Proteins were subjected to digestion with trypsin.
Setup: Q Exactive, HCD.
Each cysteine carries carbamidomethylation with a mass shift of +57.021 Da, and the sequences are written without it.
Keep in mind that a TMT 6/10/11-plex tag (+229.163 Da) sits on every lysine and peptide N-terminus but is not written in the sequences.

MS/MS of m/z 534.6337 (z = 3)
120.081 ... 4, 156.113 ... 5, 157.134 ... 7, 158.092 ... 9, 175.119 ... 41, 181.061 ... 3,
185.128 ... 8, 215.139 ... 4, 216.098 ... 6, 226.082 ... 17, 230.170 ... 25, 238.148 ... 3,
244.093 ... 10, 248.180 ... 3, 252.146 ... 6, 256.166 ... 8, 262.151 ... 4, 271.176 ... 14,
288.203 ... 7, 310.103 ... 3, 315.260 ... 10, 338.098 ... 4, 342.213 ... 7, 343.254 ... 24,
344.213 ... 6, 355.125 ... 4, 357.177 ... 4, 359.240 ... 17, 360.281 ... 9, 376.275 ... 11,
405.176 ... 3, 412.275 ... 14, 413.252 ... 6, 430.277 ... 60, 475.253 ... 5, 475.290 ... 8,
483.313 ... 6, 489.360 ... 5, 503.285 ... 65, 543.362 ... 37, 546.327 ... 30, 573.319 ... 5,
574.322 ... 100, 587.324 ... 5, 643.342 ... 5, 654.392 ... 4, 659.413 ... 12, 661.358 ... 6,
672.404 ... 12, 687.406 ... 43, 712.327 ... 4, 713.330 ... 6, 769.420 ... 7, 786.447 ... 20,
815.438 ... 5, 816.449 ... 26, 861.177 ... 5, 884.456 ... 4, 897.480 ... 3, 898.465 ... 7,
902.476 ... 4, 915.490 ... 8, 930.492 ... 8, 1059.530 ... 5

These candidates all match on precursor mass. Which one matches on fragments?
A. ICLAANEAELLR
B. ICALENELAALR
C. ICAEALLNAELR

Choice B (ICALENELAALR). b and y ions matched in the spectrum: 6 for A, 15 for B and 5 for C.

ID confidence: very high
Fragment assignments:
157.134 → int(AL-CO)
158.092 → y(1)-NH3
175.119 → y(1)
185.128 → int(AL)
216.098 → int(EN-CO)
226.082 → int(EN-H2O)
230.170 → cleaved tag
244.093 → int(EN)
256.166 → int(LAA)
271.176 → y(2)-NH3
288.203 → y(2)
315.260 → a(1)
342.213 → y(3)-NH3
343.254 → b(1)
357.177 → int(LEN)
359.240 → y(3)
413.252 → y(4)-NH3
430.277 → y(4)
475.290 → a(2)
503.285 → b(2)
543.362 → y(5)
546.327 → a(3)
574.322 → b(3)
654.392 → y(6)-H2O
659.413 → a(4)
672.404 → y(6)
687.406 → b(4)
769.420 → y(7)-NH3
786.447 → y(7)
816.449 → b(5)
897.480 → y(8)-H2O
898.465 → y(8)-NH3
915.490 → y(8)
930.492 → b(6)
1059.530 → b(7)